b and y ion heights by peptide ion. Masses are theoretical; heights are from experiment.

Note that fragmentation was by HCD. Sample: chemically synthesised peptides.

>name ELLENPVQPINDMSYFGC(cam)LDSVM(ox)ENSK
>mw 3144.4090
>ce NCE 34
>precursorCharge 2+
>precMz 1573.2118
#m/z (Th)	Relative	ion
243.134	10000	b2
348.188	2952	y3
356.218	2593	b3
599.304	3721	b5
624.266	8086	y5
723.334	2866	y6
795.425	4067	b7
810.366	4502	y7
925.393	3394	y8
$$$$

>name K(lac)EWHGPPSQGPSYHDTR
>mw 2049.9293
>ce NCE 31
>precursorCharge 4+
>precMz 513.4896
#m/z (Th)	Relative	ion
175.119	2292	y1
258.626	43	b3^2
264.630	2773	y4^2
276.167	10000	y2
292.472	352	y7^3
311.479	198	y8^3
327.156	1804	b4^2
330.166	1169	b2
331.159	245	b8^3
346.162	1202	y5^2
355.666	2683	b5^2
389.678	296	y6^2
391.194	2178	y3
404.193	2915	b6^2
415.527	320	y11^3
438.204	1991	y7^2
447.878	3230	y12^3
452.719	418	b7^2
466.715	3010	y8^2
508.569	123	b13^3
512.571	1083	y14^3
516.245	538	b3
528.253	1956	y4
530.744	113	y9^2
560.265	255	b9^2
574.260	1263	y10^2
574.597	912	y15^3
588.775	752	b10^2
592.597	149	b15^3
617.612	443	y16^3
622.786	2566	y11^2
653.304	672	b4
671.313	1259	y12^2
691.316	1512	y5
699.823	660	y13^2
710.326	4109	b5
762.349	80	b13^2
768.353	210	y14^2
778.348	1260	y6
807.378	257	b6
875.401	978	y7
932.422	2510	y8
991.463	276	b8
1060.481	497	y9
1119.522	124	b9
1147.513	455	y10
1244.565	274	y11
$$$$

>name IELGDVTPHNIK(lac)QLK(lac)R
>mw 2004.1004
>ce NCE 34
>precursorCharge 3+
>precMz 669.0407
#m/z (Th)	Relative	ion
175.119	5117	y1
243.134	9976	b2
356.218	317	b3
375.235	1125	y2
488.319	881	y3
590.844	4771	y8^2
616.378	2065	y4
639.370	9146	y9^2
689.894	1880	y10^2
728.383	363	b7
739.428	1375	y11^2
796.941	1030	y12^2
816.494	3364	y5
825.435	3840	b8
825.452	3840	y13^2
881.994	4995	y14^2
929.578	2013	y6
946.515	625	y15^2
1043.621	5957	y7
1076.537	617	b10
1180.680	2111	y8
1277.732	10000	y9
1378.780	1256	y10
$$$$

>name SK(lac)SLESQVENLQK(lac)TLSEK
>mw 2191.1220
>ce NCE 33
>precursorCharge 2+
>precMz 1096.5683
#m/z (Th)	Relative	ion
147.113	3604	y1
276.155	1028	y2
288.155	9907	b2
363.187	5737	y3
375.187	10000	b3
476.271	3088	y4
488.271	1115	b4
577.319	6274	y5
617.314	1230	b5
777.435	4941	y6
832.405	719	b7
905.494	3440	y7
931.473	1359	b8
1018.578	2148	y8
1132.621	4468	y9
1261.663	7622	y10
1360.732	4807	y11
1488.790	1702	y12
1575.822	3743	y13
1704.865	2015	y14
1817.949	541	y15
$$$$

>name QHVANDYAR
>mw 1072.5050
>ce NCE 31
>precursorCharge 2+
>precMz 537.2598
#m/z (Th)	Relative	ion
175.119	2898	y1
246.156	928	y2
266.125	2355	b2
365.193	1372	b3
409.219	3369	y3
414.685	105	b7^2
436.230	181	b4
524.246	958	y4
638.289	3860	y5
709.326	9375	y6
808.395	10000	y7
899.401	202	b8
945.454	450	y8
$$$$

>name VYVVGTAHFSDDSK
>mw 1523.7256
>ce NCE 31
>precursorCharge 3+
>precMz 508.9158
#m/z (Th)	Relative	ion
147.113	1790	y1
234.145	3611	y2
263.139	3564	b2
349.172	670	y3
362.207	574	b3
414.224	47	b8^2
418.183	509	y7^2
453.701	221	y8^2
464.199	436	y4
487.758	66	b9^2
532.736	1260	y10^2
551.231	210	y5
582.270	3457	y11^2
619.345	10000	b6
631.804	1876	y12^2
698.299	1454	y6
827.441	136	b8
835.358	822	y7
906.395	436	y8
1007.443	134	y9
1064.464	922	y10
1163.533	148	y11
$$$$

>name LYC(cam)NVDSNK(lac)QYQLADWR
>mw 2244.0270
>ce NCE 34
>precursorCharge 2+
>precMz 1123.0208
#m/z (Th)	Relative	ion
175.119	4507	y1
277.155	1688	b2
361.198	10000	y2
476.225	2048	y3
660.346	1272	y5
788.405	1022	y6
951.468	2479	y7
1079.527	1012	y8
1279.643	1390	y9
1393.686	1248	y10
1480.718	2125	y11
1595.745	2427	y12
$$$$

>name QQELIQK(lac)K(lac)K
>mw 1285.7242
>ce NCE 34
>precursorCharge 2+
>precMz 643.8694
#m/z (Th)	Relative	ion
147.113	7964	y1
257.124	1550	b2
347.229	10000	y2
386.167	1068	b3
547.345	8721	y3
675.404	9941	y4
788.488	9775	y5
901.572	3975	y6
940.510	1176	b7
1030.614	6606	y7
$$$$

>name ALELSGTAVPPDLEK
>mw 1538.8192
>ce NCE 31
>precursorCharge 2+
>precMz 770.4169
#m/z (Th)	Relative	ion
147.113	1287	y1
185.128	2517	b2
276.155	590	y2
314.171	3269	b3
389.239	529	y3
399.224	264	y7^2
427.255	293	b4
504.266	445	y4
514.287	274	b5
557.293	60	y11^2
571.309	137	b6
601.319	327	y5
672.356	152	b7
678.356	12	y13^2
698.372	10000	y6
743.393	365	b8
797.440	1145	y7
842.462	154	b9
868.477	548	y8
969.525	328	y9
1026.547	1124	y10
1113.579	1271	y11
1226.663	255	y12
$$$$

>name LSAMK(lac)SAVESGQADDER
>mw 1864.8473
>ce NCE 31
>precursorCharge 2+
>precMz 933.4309
#m/z (Th)	Relative	ion
175.119	2395	y1
201.123	374	b2
272.160	4070	b3
304.162	5366	y2
403.201	2347	b4
419.188	2272	y3
495.252	89	b9^2
534.215	611	y4
603.317	729	b5
605.253	1523	y5
632.276	45	y12^2
690.349	330	b6
724.340	20	b14^2
732.334	280	y13^2
733.311	471	y6
761.386	682	b7
790.333	3416	y7
797.854	262	y14^2
846.375	29	b16^2
860.455	217	b8
877.365	6597	y8
989.497	206	b9
1006.407	7134	y9
1105.476	4932	y10
1176.513	3975	y11
1261.609	72	b12
1263.545	10000	y12
1463.661	2020	y13
1562.700	30	b15
1594.701	344	y14
1665.738	468	y15
1752.771	16	y16
$$$$

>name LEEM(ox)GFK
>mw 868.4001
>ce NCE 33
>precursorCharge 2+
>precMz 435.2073
#m/z (Th)	Relative	ion
147.113	8491	y1
243.134	4253	b2
294.181	3870	y2
351.203	6362	y3
372.177	437	b3
498.238	3386	y4
627.281	7065	y5
756.323	10000	y6
$$$$